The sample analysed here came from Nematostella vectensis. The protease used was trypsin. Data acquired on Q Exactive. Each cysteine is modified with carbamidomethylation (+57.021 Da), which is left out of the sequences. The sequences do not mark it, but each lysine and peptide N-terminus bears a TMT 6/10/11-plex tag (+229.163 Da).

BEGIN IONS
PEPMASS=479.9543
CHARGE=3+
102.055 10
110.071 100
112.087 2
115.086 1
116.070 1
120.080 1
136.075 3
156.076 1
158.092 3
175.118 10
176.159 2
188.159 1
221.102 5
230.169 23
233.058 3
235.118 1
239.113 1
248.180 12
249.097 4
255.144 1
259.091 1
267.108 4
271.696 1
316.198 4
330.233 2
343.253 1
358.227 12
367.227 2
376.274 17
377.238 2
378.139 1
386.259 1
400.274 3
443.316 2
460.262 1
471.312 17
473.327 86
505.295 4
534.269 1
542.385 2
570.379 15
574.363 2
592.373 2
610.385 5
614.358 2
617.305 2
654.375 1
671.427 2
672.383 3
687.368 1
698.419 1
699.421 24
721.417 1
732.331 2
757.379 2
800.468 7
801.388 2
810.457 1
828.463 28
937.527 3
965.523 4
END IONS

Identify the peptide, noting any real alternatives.
1. QLVEEHPK (confident, 99%)

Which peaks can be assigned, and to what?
{"imm. H": 110.071, "y(2)": 473.327, "b(5)": 828.463, "b(4)": 699.421, "whole tag": 230.169, "y(1)": 376.274, "b(2)": 471.312, "b(3)": 570.379, "b(1)": 358.227, "imm. E": 102.055, "a(5)": 800.468, "y(3)": 610.385, "b(6)": 965.523, "internal-EH-H2O": 249.097, "internal-EH": 267.108, "a(6)": 937.527, "a(4)": 671.427, "a(2)": 443.316, "y(3)-H2O": 592.373, "a(1)": 330.233, "a(3)": 542.385, "internal-EH-CO": 239.113, "internal-HP": 235.118, "b(5)-H2O": 810.457, "y(4)-H2O": 721.417, "internal-EE": 259.091}

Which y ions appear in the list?
y1, y2 and y3.

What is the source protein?
Aspartyl/asparaginy/proline hydroxylase domain-containing protein (NEMVEDRAFT_v1g173452, A7SR93), residues 49 to 56.

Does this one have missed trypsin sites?
Missed sites: 0.